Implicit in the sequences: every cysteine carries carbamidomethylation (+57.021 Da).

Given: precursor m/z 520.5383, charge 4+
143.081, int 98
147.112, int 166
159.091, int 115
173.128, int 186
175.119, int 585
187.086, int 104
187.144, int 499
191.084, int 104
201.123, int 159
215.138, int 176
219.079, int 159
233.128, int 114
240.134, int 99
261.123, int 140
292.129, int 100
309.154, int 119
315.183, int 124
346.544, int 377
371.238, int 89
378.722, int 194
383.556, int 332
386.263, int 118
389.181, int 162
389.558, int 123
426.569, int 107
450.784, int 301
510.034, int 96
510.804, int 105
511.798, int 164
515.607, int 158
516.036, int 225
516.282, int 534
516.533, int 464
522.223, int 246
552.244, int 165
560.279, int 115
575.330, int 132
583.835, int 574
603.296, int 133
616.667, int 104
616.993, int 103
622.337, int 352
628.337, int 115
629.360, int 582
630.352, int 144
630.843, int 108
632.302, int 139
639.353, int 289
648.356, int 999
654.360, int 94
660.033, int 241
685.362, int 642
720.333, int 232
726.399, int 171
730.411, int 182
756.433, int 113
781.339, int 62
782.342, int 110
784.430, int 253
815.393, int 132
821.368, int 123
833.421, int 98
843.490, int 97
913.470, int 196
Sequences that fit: {"TLREQGVEEHETLLLRR": 0.99}
Formula: C88H151N29O29 | Theoretical neutral mass: 2078.1232 Da | Matched intensity: 55% | Bonds covered: 11 of 16 | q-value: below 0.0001 | Species: Homo sapiens | Neutral mass: 2078.124 Da
Peak annotations: 648.36 -> y10++, 685.36 -> b6, 175.12 -> y1, 583.84 -> y9++, 516.28 -> prec-NH3++++, 187.14 -> a2, 516.53 -> prec-NH3++++ isotope, 346.54 -> y8+++, 622.34 -> y15+++, 450.78 -> y7++, 639.35 -> y10-H2O++, 784.43 -> b7, 660.03 -> y16+++, 516.04 -> prec-H2O++++, 913.47 -> b8, 215.14 -> b2, 726.40 -> y12++, 389.56 -> y9+++, 386.26 -> y6++, 628.34 -> b5, 756.43 -> a7, 510.80 -> y8-NH3++, 371.24 -> b3

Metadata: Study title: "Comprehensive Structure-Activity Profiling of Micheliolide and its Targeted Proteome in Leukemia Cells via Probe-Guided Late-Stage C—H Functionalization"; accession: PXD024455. Sample from Homo sapiens. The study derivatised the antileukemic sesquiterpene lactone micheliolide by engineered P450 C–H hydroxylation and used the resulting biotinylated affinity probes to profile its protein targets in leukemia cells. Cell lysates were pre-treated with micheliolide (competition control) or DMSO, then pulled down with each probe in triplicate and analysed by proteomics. Recorded for this sample: strain: M9-ENL1; material: cell lysate; extract: neutravidin pull-down with biotinylated micheliolide probe. Digest: trypsin. Instrument: Q Exactive Plus, HCD.